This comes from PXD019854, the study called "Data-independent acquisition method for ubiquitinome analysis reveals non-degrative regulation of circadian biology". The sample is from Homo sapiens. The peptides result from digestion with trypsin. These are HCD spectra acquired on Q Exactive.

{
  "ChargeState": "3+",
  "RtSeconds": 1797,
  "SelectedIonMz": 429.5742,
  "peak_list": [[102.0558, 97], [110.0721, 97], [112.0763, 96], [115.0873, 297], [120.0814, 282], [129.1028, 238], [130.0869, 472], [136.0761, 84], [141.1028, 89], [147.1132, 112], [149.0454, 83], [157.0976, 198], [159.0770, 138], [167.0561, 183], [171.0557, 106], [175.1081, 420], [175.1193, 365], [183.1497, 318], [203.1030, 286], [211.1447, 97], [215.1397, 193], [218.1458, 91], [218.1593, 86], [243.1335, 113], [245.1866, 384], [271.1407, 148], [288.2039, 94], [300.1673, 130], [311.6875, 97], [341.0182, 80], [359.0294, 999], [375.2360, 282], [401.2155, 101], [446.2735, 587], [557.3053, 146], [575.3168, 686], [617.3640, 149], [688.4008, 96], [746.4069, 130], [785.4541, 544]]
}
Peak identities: 102.0558 = imm. E, 175.1081 = a2, 175.1193 = y1, 203.1030 = b2, 288.2039 = y2, 375.2360 = y3, 401.2155 = internal-TGK[GG], 446.2735 = y4, 557.3053 = y5-H2O, 575.3168 = y5, 688.4008 = y6, 785.4541 = y7
Best match: TTGK[GG]PIEASIR - firm, 99%
PTMs: a diglycine remnant of ubiquitin on K4; Error: +1.4 ppm; Intensity explained: 40%; Backbone bonds with an ion: 8 of 10; Protein: Annexin A6 (ANXA6, P08133); Position in protein: 221-231; Protein's organism: Homo sapiens